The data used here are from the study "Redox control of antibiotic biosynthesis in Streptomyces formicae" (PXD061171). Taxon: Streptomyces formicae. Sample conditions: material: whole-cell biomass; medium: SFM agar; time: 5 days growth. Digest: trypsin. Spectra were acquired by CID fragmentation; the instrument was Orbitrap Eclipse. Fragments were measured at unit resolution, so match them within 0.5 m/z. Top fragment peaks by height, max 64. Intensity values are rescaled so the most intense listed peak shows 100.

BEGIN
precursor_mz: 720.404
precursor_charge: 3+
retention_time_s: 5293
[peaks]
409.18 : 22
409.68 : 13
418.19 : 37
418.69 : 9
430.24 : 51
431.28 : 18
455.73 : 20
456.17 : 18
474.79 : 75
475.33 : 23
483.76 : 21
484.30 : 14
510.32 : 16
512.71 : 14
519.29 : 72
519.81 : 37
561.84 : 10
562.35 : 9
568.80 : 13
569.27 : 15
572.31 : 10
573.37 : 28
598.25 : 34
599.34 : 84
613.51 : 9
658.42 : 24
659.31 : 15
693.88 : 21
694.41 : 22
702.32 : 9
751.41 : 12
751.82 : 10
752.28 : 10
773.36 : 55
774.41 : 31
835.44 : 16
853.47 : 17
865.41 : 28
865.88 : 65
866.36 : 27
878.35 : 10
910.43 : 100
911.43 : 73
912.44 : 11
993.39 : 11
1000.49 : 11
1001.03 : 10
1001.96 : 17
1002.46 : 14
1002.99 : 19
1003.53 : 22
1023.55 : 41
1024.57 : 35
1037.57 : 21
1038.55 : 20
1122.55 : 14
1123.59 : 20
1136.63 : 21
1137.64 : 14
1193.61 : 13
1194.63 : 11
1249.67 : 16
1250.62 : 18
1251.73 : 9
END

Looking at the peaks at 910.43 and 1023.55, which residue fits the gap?
For a gap of 113.12, the match is leucine or isoleucine (L/I), with residue mass 113.08.

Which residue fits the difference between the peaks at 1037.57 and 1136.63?
The separation is 99.06, consistent with valine (V) at residue mass 99.07.

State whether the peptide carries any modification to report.
Yes, the peptide carries a TMTpro tag on the N-terminus.

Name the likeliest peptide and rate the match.
* (+304.21)-STGTTTLAVLHDLDLAAR	confident, 99%

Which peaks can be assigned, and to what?
430.24 = y4 | 431.28 = y4 M+1 | 455.73 = y8^2+ | 519.29 = b8^2+ | 561.84 = y10^2+ | 569.27 = b9^2+ | 658.42 = y6 | 693.88 = b11^2+ | 751.41 = b12^2+ | 773.36 = y7 | 774.41 = y7 M+1 | 835.44 = b6-H2O | 853.47 = b6 | 865.88 = b14^2+ | 910.43 = y8 | 911.43 = y8 M+1 | 1023.55 = y9 | 1037.57 = b8 | 1122.55 = y10 | 1136.63 = b9 | 1137.64 = b9 M+1 | 1193.61 = y11 | 1194.63 = y11 M+1 | 1249.67 = b10

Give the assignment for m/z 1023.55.
m/z 1023.55 = y9; the last 9 residues (LHDLDLAAR), charge 1+.